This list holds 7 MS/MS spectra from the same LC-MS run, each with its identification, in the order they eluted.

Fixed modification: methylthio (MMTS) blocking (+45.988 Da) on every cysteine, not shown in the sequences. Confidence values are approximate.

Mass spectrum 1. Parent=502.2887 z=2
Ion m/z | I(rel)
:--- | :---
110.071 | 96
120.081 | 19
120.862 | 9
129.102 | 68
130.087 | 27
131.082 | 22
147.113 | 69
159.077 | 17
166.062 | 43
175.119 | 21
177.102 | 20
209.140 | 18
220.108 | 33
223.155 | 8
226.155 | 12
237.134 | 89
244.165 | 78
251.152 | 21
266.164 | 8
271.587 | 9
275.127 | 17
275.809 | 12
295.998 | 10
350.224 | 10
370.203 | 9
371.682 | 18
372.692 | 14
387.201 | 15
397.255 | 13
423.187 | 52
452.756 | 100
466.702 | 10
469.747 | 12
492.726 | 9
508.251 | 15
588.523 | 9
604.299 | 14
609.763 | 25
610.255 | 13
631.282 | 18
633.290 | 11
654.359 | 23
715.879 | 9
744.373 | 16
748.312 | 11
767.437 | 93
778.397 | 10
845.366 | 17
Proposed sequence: VHLQEHLK
Estimated confidence: very high
Alternative assignments: none
Elemental formula: C45H74N14O12 | Error: +1.8 ppm
Marked peaks: 452.756 (y7 2+) | 110.071 (Imm-H) | 767.437 (y6) | 237.134 (b2) | 147.113 (y1) | 129.102 (y1-H2O) | 130.087 (y1-NH3) | 654.359 (y5) | 251.152 (int HL) | 209.140 (a2) | 744.373 (b6) | 508.251 (int HLQE) | 372.692 (b6 2+) | 397.255 (y3) | 350.224 (b3) | 223.155 (int HL-CO)

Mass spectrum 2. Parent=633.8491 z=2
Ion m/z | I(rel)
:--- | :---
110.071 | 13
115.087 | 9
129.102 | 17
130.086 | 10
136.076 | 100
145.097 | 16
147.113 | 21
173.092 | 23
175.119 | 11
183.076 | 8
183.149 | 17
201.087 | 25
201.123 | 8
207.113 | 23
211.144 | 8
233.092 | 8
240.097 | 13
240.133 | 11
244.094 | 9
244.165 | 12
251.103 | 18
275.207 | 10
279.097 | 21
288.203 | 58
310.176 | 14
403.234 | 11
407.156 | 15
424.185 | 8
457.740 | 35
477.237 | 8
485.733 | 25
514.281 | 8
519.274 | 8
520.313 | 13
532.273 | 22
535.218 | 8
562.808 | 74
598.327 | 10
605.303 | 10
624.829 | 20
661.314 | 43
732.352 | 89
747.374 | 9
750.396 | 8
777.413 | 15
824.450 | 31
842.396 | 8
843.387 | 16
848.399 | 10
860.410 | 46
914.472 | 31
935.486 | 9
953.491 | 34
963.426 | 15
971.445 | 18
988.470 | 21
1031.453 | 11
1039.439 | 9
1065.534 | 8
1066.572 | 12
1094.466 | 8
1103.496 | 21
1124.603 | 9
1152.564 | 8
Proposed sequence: AAPIHEQPLYK
Estimated confidence: very high
Alternative assignments: none
Elemental formula: C59H91N15O16 | Error: +5.4 ppm
Marked peaks: 136.076 (Imm-Y) | 562.808 (y9 2+) | 457.740 (y7 2+) | 914.472 (y7) | 147.113 (y1) | 129.102 (y1-H2O) | 777.413 (y6) | 310.176 (y2) | 520.313 (y4) | 110.071 (Imm-H) | 240.133 (b3) | 605.303 (int PIHEQ) | 598.327 (y10 2+) | 130.086 (y1-NH3) | 1124.603 (y9) | 115.087 (a2) | 747.374 (b7) | 514.281 (y8 2+)
Likely also present: YDQQAEEDLR (2+, m/z 633.78): 175.119 (y1) | 279.097 (b2) | 288.203 (y2) | 407.156 (b3) | 532.273 (y4) | 535.218 (b4) | 661.314 (y5) | 732.352 (y6) | 860.410 (y7) | 988.470 (y8) | 1103.496 (y9)

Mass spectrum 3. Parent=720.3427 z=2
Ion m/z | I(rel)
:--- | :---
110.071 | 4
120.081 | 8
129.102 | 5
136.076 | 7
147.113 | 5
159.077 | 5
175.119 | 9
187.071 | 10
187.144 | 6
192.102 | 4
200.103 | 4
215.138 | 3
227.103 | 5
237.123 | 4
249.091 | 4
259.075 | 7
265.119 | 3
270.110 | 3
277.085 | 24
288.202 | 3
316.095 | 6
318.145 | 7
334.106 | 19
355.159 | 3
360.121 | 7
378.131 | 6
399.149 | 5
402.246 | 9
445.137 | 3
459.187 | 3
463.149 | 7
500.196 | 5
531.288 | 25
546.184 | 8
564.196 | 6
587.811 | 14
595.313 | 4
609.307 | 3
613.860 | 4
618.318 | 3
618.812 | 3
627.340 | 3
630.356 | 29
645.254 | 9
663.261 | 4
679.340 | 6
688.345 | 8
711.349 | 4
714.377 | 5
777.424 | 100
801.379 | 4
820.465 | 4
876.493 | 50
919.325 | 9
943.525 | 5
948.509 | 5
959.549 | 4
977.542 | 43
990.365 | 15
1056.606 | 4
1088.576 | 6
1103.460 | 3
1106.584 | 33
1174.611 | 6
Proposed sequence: GEM(ox)ETVFVENLR
Estimated confidence: very high
Alternative assignments: none
Elemental formula: C61H98N16O22S | Error: -3.7 ppm
Marked peaks: 777.424 (y6) | 876.493 (y7) | 977.542 (y8) | 1106.584 (y9) | 630.356 (y5) | 531.288 (y4) | 277.085 (int EM(ox)) | 334.106 (b3) | 187.071 (b2) | 175.119 (y1) | 645.254 (b6-H2O) | 402.246 (y3) | 120.081 (Imm-F) | 546.184 (b5-H2O) | 688.345 (parent-CH4SO 2+) | 259.075 (int EM(ox)-H2O) | 463.149 (b4) | 360.121 (int M(ox)ET-H2O) | 316.095 (b3-H2O) | 564.196 (b5) | 378.131 (int M(ox)ET) | 1088.576 (y9-H2O) | 159.077 (a2) | 399.149 (b4-CH4SO) | 500.196 (b5-CH4SO) | 663.261 (b6) | 249.091 (int EM(ox)-CO) | 288.202 (y2) | 445.137 (b4-H2O) | 270.110 (b3-CH4SO)

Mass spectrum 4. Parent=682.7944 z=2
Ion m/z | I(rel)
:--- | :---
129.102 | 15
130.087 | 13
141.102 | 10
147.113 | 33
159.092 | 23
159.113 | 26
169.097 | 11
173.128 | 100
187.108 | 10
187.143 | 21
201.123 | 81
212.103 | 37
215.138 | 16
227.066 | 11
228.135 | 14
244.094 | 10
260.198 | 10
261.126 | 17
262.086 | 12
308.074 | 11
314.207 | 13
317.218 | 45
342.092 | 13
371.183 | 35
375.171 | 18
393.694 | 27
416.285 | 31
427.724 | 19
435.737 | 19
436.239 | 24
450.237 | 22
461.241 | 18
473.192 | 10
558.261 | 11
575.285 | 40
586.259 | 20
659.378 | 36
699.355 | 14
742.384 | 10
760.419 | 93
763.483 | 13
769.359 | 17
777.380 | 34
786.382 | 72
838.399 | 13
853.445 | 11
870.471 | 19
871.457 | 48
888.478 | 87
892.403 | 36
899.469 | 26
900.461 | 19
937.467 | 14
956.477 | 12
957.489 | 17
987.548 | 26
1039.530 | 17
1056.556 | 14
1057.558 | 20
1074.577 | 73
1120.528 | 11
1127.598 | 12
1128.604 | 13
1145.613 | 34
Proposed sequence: EDDLDSWDLEK
Estimated confidence: high
Alternative assignments: none
Elemental formula: C58H85N13O25 | Error: -2.7 ppm
Marked peaks: 892.403 (y7) | 777.380 (y6) | 147.113 (y1) | 159.092 (Imm-W) | 129.102 (y1-H2O) | 130.087 (y1-NH3) | 342.092 (b3-H2O) | 1120.528 (y9) | 227.066 (b2-H2O) | 473.192 (b4)

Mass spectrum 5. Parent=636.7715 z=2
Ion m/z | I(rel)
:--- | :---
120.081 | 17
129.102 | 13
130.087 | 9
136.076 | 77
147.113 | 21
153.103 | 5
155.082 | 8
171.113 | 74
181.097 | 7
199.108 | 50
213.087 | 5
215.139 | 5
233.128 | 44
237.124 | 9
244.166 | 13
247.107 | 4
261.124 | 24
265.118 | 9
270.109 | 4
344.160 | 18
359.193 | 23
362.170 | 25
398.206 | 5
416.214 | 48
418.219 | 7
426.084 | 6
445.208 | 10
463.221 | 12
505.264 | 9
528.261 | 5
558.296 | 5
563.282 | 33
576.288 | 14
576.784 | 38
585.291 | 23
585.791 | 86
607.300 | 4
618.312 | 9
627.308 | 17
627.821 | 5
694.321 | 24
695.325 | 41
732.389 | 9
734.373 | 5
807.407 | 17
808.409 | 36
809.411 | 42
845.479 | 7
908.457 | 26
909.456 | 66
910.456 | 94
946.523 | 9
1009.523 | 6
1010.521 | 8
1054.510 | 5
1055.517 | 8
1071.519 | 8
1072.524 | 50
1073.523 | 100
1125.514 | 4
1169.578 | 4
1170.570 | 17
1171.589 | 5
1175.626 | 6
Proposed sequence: M(ox)CEIVFEDPK
Estimated confidence: high
Alternative assignments: none
Elemental formula: C54H85N11O18S3 | Error: +3.8 ppm
Marked peaks: 359.193 (y3) | 147.113 (y1) | 120.081 (Imm-F) | 129.102 (y1-H2O) | 244.166 (y2) | 130.087 (y1-NH3) | 426.084 (b3) | 734.373 (y6)

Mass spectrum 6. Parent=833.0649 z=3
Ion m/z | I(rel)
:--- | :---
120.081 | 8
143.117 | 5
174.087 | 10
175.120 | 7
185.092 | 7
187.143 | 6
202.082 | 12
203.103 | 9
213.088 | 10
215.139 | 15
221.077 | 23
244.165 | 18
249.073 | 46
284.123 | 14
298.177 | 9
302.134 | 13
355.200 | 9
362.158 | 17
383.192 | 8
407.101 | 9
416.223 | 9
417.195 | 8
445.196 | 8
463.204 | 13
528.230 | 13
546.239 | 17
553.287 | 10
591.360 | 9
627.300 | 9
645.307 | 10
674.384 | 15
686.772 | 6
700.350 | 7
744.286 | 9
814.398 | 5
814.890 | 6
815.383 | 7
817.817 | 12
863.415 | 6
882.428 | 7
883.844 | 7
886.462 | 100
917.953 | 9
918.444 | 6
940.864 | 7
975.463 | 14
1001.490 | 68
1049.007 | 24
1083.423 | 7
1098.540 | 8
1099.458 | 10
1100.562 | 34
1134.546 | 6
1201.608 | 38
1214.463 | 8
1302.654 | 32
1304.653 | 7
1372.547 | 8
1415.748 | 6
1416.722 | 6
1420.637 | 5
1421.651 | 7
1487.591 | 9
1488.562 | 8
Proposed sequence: ETAVFDAVMICSGHHVYPHLPK
Estimated confidence: high
Alternative assignments: none
Elemental formula: C112H169N29O30S3 | Error: -0.9 ppm
Marked peaks: 1049.007 (y18 2+) | 244.165 (y2) | 284.123 (b3-H2O) | 975.463 (y17 2+) | 302.134 (b3) | 213.088 (b2-H2O) | 203.103 (a2) | 591.360 (y5) | 917.953 (y16 2+) | 120.081 (Imm-F) | 383.192 (b4-H2O) | 1098.540 (y19 2+) | 882.428 (y15 2+) | 815.383 (b8-H2O) | 1421.651 (y12 13C) | 1420.637 (y12)
Likely also present: CVLTTVDPDTGIIDR (2+, m/z 832.41): 175.120 (y1) | 249.073 (b2) | 362.158 (b3) | 463.204 (b4) | 674.384 (y6) | 886.462 (y8) | 1001.490 (y9) | 1100.562 (y10) | 1201.608 (y11) | 1302.654 (y12)

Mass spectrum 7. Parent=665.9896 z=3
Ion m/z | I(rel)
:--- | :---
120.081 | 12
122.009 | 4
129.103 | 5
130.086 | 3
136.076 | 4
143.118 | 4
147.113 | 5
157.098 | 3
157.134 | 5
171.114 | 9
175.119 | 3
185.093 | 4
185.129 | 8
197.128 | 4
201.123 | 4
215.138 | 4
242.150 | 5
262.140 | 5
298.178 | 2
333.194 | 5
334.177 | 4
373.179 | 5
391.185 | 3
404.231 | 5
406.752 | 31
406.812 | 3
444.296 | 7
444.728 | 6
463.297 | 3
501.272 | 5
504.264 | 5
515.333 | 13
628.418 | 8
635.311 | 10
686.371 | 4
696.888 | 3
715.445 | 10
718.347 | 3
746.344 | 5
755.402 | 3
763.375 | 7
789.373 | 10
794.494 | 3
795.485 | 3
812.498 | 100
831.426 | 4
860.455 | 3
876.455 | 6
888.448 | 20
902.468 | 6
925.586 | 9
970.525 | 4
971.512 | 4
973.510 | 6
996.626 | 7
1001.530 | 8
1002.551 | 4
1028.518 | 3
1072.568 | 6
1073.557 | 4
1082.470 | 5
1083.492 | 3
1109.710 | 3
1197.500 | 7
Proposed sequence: LASTLAELDGCLQMLEDK
Estimated confidence: very high
Alternative assignments: none
Elemental formula: C83H142N20O30S3 | Error: +5.3 ppm
Marked peaks: 635.311 (y5) | 185.129 (b2) | 1197.500 (y10) | 763.375 (y6) | 876.455 (y7) | 1082.470 (y9) | 373.179 (y6-H2O 2+) | 746.344 (y6-NH3) | 262.140 (y2) | 157.134 (a2) | 504.264 (y4) | 129.103 (y1-H2O) | 147.113 (y1) | 971.512 (b10) | 686.371 (b7) | 391.185 (y3) | 130.086 (y1-NH3)

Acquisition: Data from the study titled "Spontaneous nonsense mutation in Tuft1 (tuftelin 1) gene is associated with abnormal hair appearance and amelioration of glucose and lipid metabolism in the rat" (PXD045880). Source species: Rattus norvegicus. Sample details: strain: BXH6 recombinant inbred; material: liver; genotype: Tuft1 nonsense mutant. Cleavage enzyme: trypsin. Fragmentation was carried out by HCD, with Orbitrap Exploris 480 as the instrument.